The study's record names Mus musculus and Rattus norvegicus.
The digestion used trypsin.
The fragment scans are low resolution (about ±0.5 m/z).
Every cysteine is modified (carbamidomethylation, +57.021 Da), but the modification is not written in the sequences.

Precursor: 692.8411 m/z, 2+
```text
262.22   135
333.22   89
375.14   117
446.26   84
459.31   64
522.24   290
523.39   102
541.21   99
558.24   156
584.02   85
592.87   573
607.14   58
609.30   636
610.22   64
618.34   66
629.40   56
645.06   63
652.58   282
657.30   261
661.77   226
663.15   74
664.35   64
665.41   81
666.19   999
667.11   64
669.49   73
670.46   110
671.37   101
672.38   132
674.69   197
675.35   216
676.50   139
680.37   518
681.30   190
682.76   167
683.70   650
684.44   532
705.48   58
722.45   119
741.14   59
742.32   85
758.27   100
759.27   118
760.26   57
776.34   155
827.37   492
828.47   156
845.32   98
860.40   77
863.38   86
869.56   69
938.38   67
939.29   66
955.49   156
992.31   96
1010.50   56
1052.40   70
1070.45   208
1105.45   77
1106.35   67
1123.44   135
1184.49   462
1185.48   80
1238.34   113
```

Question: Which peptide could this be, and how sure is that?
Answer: LDDDGFLYITGR
Match confidence: 0.99

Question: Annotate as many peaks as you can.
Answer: y3 = 333.22, y4 = 446.26, y5 = 609.30, y6 = 722.45, y7 = 869.56, b4 = 459.31, b6 = 663.15, b7 = 776.34, b9 = 1052.40, y6-NH3 = 705.48, b6-H2O = 645.06, b7-H2O = 758.27, precursor-H2O(2+) = 683.70, y5 iso1 = 610.22

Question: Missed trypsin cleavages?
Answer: The peptide contains none.